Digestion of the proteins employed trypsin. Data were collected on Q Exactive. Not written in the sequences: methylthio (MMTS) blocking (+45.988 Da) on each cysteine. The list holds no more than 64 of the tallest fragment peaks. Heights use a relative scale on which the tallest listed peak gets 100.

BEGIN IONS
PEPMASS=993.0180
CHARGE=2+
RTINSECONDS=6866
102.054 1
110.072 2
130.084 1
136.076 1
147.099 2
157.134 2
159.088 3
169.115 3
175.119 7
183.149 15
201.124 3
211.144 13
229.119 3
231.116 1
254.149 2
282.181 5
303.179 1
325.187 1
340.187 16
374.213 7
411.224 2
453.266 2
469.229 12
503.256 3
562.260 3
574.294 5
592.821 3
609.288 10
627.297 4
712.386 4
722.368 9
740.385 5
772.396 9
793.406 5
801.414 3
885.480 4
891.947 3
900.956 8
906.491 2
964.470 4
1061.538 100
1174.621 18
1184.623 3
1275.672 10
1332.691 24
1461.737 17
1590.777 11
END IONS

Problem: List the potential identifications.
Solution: IAPLEEGTLPYNLAEAQR
Conf.: almost certain

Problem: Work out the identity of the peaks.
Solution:
175.119: y1 +R
303.179: y2 +Q
374.213: y3 +A
503.256: y4 +E
574.294: y5 +A
801.414: y7 +NL
1061.538: y9 +PY
1174.621: y10 +L
1275.672: y11 +T
1332.691: y12 +G
1461.737: y13 +E
1590.777: y14 +E
900.956: y16^2+ +PL
282.181: b3 +IAP
1184.623: b11
722.368: y13-H2O^2+
891.947: y16-H2O^2+
793.406: b8-H2O
906.491: b9-H2O
157.134: a2
183.149: PL-CO internal
211.144: PL internal
340.187: PLE internal
411.224: APLE internal
469.229: PLEE internal
627.297: PLEEGT internal
102.054: immonium E
136.076: immonium Y

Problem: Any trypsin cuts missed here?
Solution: No missed cleavages.

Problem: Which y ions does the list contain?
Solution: y1, y2, y3, y4, y5, y7, y9, y10, y11, y12, y13, y14 and y16.

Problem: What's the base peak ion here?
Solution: m/z 1061.538 corresponds to y9, i.e. the last 9 residues (PYNLAEAQR), charge 1+.

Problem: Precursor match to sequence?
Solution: Taking 993.0206 as the calculated m/z, the error equals -2.6 ppm.